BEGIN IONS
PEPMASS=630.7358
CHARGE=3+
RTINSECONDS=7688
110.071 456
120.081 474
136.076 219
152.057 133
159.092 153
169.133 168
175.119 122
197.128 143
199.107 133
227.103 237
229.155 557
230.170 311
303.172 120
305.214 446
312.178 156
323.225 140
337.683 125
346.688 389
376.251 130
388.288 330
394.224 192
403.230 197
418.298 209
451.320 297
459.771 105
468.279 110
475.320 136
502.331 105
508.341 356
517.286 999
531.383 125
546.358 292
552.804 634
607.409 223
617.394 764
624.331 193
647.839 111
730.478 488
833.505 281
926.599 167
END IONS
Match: (tmtpro)-AVAALLTIPEVGK(tmtpro)
Match probability: 0.99
Molecular formula: C75[13C]14H154N16[15N]4O23
Calculated mass: 1889.1847 Da
Bond coverage: 9 of 12
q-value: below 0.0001
From protein: Cullin-associated NEDD8-dissociated protein 2 (CAND2, O75155)
Interpreted peaks:
- y1, 451.320
- y2, 508.341
- y3, 607.409
- y5, 833.505
- b1, 376.251
- b2, 475.320
- b3, 546.358
- b4, 617.394
- b5, 730.478
- b7-H2O, 926.599
- intact tag, 305.214

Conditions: Sample origin: Homo sapiens. Digestion: trypsin. Run on Orbitrap Exploris 480, fragmented with HCD.